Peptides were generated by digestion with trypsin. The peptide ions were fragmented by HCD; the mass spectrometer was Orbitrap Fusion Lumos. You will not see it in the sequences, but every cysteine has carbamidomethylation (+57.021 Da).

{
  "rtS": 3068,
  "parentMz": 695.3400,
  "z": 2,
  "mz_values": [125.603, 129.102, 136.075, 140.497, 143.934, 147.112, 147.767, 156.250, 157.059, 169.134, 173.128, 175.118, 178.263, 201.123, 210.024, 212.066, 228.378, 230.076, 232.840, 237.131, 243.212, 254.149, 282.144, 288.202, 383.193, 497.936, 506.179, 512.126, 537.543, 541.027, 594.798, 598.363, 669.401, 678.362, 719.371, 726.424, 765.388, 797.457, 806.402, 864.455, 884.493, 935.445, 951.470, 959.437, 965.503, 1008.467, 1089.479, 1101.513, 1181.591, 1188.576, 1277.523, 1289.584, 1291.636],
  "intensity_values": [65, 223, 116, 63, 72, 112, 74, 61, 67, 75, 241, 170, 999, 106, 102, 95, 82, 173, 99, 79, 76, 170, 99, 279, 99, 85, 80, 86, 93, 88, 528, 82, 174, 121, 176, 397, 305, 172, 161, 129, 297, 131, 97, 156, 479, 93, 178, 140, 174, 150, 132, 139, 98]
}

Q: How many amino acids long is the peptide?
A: The peptide has 13 residues.

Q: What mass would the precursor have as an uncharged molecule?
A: 1388.665 Da. Working: subtract the proton mass 1.00728 from the m/z, then multiply by 2.

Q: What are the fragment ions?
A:
mz,ion
175.118,y1
212.066,b2-H2O
230.076,b2
669.401,y6
726.424,y7
797.457,y8
884.493,y9

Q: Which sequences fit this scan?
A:
  DNFESAGPLANVR (0.99)

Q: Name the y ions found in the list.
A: y1, y6, y7, y8 and y9.

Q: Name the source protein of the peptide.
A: Nitric oxide synthase 1 (NOS1, A0A096N287, Papio anubis), residues 905 to 917.

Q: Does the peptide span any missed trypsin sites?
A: No missed sites.

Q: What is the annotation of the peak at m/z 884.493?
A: The peak at m/z 884.493 is y9: the last 9 residues (SAGPLANVR), charge 1+.